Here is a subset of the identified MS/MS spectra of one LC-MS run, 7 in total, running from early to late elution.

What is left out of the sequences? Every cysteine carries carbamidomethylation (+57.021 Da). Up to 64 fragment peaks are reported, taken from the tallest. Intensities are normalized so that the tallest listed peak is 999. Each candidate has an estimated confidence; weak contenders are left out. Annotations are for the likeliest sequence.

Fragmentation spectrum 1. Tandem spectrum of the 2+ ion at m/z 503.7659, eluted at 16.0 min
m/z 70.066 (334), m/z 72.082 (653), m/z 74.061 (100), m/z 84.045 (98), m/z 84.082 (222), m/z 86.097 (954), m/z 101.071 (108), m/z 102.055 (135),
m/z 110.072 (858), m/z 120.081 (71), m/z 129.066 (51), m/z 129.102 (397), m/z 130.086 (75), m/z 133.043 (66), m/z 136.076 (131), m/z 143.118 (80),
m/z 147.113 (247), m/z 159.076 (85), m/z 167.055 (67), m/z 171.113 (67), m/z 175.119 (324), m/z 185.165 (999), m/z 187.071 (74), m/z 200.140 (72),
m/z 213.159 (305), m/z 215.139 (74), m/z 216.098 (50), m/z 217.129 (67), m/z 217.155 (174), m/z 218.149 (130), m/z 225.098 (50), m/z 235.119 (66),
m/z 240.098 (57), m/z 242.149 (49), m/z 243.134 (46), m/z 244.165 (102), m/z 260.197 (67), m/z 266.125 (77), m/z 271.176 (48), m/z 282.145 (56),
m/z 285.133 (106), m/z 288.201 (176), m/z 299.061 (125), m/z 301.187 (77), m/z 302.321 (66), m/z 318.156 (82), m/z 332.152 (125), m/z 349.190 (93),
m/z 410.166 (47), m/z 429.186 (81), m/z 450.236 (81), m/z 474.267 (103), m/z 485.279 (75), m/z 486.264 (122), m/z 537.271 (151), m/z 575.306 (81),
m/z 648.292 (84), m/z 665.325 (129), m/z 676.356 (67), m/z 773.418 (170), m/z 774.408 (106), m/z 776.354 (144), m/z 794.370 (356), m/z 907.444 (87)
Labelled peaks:
y1	147.113
y2	218.149
y3	349.190
y4	450.236
y5	537.271
y6	665.325
y7	794.370
y8	907.444
b2	213.159
y1-H2O	129.102
y1-NH3	130.086
y2-H2O	200.140
y7-H2O	776.354
a2	185.165
int LE-CO	215.139
int QS	216.098
int LE	243.134
Imm-V	72.082
Imm-T	74.061
Imm-E-H2O	84.045
Imm-K-NH3	84.082
Imm-L/I	86.097
Imm-Q	101.071
Imm-E	102.055
Peptide candidates:
- VLEQSTMAK	99%
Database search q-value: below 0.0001
Residues the ladder does not order: none

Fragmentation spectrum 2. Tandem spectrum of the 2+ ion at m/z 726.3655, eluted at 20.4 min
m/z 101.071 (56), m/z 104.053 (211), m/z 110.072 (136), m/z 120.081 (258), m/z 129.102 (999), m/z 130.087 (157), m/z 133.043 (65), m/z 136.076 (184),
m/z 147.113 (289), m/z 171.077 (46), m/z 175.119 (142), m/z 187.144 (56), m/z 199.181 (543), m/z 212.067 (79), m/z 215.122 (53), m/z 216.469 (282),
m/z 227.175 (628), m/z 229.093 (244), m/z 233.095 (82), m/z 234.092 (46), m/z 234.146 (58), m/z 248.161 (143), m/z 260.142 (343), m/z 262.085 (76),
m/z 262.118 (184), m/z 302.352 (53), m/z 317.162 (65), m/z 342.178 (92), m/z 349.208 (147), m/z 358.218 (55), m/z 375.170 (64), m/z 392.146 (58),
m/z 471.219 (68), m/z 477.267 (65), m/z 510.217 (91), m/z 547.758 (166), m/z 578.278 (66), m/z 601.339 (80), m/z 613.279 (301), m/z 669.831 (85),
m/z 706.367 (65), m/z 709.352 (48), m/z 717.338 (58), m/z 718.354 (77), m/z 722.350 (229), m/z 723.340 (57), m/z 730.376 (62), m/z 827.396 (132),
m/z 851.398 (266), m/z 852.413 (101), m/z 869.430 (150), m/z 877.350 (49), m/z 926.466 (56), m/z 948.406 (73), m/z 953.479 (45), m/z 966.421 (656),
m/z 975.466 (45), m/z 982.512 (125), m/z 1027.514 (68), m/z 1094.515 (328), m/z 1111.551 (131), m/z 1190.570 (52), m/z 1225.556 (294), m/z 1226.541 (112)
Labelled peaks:
y1	147.113
y2	248.161
y3	349.208
y4	477.267
y7	722.350
y8	851.398
y9	966.421
y10	1094.515
y10^2	547.758
y11	1225.556
y11^2	613.279
b2	227.175
b3	358.218
b5	601.339
b6	730.376
b9	975.466
y1-H2O	129.102
y1-NH3	130.087
y9-H2O	948.406
b8-NH3	827.396
a2	199.181
int MK	260.142
int MKD	375.170
Imm-Q	101.071
Imm-M	104.053
Peptide candidates:
- LLMKDEGGMQTTK	99%
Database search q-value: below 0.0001
Residues the ladder does not order: G7-M9

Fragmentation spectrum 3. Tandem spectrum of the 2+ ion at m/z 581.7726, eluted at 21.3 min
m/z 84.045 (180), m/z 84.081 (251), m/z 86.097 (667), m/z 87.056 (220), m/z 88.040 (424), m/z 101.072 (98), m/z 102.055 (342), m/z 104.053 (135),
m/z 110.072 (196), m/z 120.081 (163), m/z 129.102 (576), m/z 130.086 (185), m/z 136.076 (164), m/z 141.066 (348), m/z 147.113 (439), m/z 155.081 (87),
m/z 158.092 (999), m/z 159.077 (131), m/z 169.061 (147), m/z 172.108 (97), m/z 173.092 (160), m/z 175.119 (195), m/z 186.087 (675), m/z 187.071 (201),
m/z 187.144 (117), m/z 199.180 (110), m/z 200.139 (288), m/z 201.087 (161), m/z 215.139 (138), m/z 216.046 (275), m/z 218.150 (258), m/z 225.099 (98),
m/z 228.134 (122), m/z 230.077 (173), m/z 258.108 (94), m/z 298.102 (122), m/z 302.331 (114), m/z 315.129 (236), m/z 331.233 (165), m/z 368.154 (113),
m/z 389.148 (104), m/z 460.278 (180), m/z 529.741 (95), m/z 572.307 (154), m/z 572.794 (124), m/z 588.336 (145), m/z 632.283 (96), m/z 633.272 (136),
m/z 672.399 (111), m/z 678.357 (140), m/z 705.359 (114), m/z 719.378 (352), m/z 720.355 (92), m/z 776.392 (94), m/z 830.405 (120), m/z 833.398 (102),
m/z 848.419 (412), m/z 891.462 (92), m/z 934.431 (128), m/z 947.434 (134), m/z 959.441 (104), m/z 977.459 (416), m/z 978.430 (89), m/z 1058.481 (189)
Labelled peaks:
y1	147.113
y2	218.150
y3	331.233
y4	460.278
y5	588.336
y6	719.378
y7	848.419
y8	977.459
b2	186.087
b3	315.129
y1-H2O	129.102
y1-NH3	130.086
y2-H2O	200.139
y7-H2O	830.405
y8-H2O	959.441
b2-NH3	169.061
b3-NH3	298.102
a1	87.056
a2	158.092
int AE-CO	173.092
int AE	201.087
int QE	258.108
int EMQ	389.148
Imm-E-H2O	84.045
Imm-K-NH3	84.081
Imm-L/I	86.097
Imm-Q	101.072
Imm-E	102.055
Imm-M	104.053
Peptide candidates:
- NAEEMQELAK	99%
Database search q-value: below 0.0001
Residues the ladder does not order: N1-A2

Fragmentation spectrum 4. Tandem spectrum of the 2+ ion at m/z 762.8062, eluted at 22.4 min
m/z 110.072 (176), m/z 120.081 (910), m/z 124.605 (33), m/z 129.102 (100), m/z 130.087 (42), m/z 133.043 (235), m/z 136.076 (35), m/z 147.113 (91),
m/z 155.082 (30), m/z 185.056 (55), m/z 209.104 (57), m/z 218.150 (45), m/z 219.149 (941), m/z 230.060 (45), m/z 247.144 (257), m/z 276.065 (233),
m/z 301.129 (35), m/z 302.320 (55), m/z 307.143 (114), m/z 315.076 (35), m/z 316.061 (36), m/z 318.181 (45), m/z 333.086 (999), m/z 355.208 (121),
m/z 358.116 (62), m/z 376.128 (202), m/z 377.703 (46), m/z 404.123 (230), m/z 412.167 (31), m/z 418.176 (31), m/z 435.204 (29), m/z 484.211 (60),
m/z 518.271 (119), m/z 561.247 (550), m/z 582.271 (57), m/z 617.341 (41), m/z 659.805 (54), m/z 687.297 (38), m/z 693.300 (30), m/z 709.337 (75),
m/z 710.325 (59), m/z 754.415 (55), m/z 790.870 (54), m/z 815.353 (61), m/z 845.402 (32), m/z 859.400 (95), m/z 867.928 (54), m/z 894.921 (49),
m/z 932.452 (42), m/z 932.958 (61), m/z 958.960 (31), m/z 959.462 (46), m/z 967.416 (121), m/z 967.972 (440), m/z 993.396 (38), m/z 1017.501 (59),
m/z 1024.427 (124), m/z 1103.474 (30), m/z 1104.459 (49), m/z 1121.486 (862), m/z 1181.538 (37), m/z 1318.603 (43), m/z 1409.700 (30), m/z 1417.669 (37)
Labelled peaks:
y1	147.113
y2	307.143
y3	435.204
y4	582.271
y5	710.325
y7	967.416
y7^2	484.211
y8	1024.427
y9	1121.486
y9^2	561.247
b2	276.065
b3	333.086
b4	404.123
y1-H2O	129.102
y1-NH3	130.087
y3-NH3	418.176
y5-NH3	693.300
y9-NH3	1104.459
b3-H2O	315.076
a1	133.043
a4	376.128
int PG	155.082
int PGPC	412.167
int PGPCQF	687.297
Imm-F	120.081
Peptide candidates:
- CDGAPGPCQFQCK	99%
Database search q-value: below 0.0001
Residues the ladder does not order: C1-D2, P7-C8

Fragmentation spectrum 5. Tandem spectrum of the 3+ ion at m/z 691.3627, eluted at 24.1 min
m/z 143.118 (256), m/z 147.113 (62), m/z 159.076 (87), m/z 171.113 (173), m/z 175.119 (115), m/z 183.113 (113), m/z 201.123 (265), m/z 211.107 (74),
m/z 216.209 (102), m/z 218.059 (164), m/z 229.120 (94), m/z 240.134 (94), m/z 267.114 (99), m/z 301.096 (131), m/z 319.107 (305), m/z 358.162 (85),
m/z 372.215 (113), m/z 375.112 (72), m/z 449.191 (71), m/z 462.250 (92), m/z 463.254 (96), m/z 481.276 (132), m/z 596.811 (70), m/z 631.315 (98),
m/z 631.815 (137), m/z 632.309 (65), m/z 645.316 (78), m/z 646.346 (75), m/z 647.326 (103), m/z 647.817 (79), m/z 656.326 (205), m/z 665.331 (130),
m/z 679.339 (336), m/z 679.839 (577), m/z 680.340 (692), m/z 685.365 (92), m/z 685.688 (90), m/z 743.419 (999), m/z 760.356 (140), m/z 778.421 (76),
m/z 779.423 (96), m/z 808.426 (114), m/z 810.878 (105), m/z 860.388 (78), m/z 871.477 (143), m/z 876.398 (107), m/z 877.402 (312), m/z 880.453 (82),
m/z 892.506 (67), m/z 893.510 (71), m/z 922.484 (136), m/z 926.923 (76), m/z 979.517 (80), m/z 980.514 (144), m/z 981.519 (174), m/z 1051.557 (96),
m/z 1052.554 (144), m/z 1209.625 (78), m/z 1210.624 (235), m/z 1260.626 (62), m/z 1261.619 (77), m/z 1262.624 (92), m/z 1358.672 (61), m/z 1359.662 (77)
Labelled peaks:
y1	175.119
y3	462.250
y6	743.419
y6^2	372.215
y7	871.477
y13^2	808.426
y15^2	922.484
b2	229.120
b3	358.162
b7	860.388
b11^2	665.331
b2-H2O	211.107
b11-H2O^2	656.326
a2	201.123
parent-H2O^3	685.365
parent-NH3^3	685.688
Peptide candidates:
- EVEVHEHVNKQPAIWTR	99%
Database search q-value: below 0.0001
Residues the ladder does not order: E1-V2, H5-H7, V8-K10, P12-I14, W15-T16

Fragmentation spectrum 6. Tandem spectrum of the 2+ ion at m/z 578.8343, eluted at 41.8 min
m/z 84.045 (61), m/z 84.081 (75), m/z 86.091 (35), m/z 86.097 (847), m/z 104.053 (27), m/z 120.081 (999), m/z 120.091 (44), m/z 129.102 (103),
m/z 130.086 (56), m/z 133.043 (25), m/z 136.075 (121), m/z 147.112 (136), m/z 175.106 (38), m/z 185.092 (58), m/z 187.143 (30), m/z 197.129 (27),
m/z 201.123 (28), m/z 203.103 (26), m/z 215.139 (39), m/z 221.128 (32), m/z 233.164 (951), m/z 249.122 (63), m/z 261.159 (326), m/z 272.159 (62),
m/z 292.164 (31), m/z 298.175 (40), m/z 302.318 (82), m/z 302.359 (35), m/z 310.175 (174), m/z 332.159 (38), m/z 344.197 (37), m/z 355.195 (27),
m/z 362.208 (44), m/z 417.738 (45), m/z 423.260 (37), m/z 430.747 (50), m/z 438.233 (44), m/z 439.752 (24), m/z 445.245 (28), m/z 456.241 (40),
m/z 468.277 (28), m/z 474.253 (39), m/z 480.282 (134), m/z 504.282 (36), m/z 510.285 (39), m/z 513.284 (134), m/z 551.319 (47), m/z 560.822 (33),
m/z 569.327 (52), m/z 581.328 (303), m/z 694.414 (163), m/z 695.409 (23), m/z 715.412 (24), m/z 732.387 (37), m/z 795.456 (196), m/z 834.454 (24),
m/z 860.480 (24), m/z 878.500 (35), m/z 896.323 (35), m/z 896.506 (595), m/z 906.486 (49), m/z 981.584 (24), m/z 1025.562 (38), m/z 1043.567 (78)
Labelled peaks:
y1	147.112
y2	310.175
y3	423.260
y4	480.282
y5	581.328
y6	694.414
y7	795.456
y8	896.506
y9	1043.567
b2	261.159
b3	362.208
y1-H2O	129.102
y1-NH3	130.086
y2-H2O	292.164
y8-H2O	878.500
y8-H2O^2	439.752
y9-H2O	1025.562
y9-H2O^2	513.284
b3-H2O	344.197
b4-H2O	445.245
a2	233.164
int TT-CO	175.106
int TT-H2O	185.092
int TI-CO	187.143
int TI-H2O	197.129
int TT	203.103
int TI	215.139
int FT-CO	221.128
int FT	249.122
int ITG	272.159
Imm-K-NH3	84.081
Imm-L/I	86.097
Imm-F	120.081
Imm-Y	136.075
Peptide candidates:
- LFTTITGLYK	99%
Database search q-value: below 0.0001
Residues the ladder does not order: none

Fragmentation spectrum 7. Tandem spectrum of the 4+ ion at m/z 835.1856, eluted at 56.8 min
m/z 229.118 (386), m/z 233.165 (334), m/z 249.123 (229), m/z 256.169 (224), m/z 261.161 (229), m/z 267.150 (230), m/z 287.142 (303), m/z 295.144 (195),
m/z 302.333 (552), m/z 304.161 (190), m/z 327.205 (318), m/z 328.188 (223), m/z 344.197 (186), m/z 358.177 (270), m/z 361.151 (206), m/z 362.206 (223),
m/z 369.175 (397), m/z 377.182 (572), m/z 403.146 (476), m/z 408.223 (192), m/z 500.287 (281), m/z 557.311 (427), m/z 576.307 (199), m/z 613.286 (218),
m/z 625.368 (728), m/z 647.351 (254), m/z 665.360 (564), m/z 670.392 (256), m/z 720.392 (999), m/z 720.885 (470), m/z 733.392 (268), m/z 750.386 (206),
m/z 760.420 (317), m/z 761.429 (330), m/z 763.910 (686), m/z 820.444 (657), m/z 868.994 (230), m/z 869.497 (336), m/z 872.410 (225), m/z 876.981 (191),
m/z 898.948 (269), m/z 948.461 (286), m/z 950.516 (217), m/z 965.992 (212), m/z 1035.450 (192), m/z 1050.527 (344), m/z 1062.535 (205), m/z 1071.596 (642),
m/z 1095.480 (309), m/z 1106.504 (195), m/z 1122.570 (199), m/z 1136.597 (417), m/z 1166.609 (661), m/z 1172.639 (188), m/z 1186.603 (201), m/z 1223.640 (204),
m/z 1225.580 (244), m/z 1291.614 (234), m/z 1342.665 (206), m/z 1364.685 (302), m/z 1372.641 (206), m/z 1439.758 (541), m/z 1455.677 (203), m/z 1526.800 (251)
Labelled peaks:
y5^2	267.150
y10	1071.596
y14	1439.758
y14^2	720.392
y15	1526.800
y15^2	763.910
y16^2	820.444
y17^2	876.981
y18^2	950.516
b3	377.182
b10	1095.480
b12	1291.614
b9-H2O	948.461
int PVF	344.197
int PGVD	369.175
int FFI	408.223
Peptide candidates:
- NVYADSSKTEPVFFILSPGVDPVKDVESLGK	90%
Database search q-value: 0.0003
Residues the ladder does not order: N1-Y3, A4-E10, P11-V12, P18-D21, P22-V26, E27-K31

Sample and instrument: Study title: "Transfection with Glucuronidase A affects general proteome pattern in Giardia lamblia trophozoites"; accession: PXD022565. The biological material was derived from Giardia duodenalis assemblage B. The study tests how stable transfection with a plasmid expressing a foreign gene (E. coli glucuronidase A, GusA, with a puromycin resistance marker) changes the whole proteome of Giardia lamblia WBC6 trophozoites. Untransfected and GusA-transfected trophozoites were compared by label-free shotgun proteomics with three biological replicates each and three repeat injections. The sample: strain: WBC6; material: trophozoites; genotype: wild type (untransfected); medium: modified TYI-S-33. The proteins underwent trypsin digestion. Which instrument and fragmentation? Q Exactive HF and HCD.